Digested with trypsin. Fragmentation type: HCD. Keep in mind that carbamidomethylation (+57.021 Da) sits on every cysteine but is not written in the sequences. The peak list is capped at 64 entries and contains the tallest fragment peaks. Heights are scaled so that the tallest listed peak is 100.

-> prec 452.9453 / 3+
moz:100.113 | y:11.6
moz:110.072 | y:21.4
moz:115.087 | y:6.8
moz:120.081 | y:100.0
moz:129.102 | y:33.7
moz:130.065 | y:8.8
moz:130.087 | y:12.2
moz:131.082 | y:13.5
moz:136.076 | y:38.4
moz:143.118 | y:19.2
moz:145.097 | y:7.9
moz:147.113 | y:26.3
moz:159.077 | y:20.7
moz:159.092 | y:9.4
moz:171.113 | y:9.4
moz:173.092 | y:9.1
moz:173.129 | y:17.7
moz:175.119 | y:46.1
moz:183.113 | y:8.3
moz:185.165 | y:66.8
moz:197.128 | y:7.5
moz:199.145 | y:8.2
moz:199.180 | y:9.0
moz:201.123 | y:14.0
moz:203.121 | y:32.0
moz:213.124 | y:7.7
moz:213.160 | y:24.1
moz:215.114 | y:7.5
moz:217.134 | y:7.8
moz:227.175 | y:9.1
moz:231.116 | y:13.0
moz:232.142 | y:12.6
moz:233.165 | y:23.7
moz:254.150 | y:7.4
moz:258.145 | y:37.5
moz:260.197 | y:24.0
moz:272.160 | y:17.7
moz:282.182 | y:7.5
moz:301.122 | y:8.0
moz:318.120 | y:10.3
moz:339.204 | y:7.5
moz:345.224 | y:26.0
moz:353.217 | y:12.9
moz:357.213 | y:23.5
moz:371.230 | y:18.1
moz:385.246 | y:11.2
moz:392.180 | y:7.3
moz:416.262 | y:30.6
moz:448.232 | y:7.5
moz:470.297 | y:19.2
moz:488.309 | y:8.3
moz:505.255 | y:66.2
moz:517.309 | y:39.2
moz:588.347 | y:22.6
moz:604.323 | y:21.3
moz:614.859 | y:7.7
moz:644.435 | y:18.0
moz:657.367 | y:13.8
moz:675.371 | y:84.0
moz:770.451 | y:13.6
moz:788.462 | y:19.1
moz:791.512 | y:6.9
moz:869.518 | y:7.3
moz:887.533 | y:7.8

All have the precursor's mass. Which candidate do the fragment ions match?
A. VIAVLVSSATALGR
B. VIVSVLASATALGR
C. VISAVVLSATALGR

C, peptide VISAVVLSATALGR.

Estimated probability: 99%
Fragment matches: 175.119 = y1 | 232.142 = y2 | 345.224 = y3 | 416.262 = y4 | 517.309 = y5 | 588.347 = y6 | 788.462 = y8 | 887.533 = y9 | 213.160 = b2 | 371.230 = b4 | 470.297 = b5 | 215.114 = y2-NH3 | 657.367 = y7-H2O | 770.451 = y8-H2O | 869.518 = y9-H2O | 282.182 = b3-H2O | 353.217 = b4-H2O | 185.165 = a2 | 254.150 = int. ISA-H2O | 258.145 = int. SAV | 272.160 = int. ISA | 357.213 = int. SAVV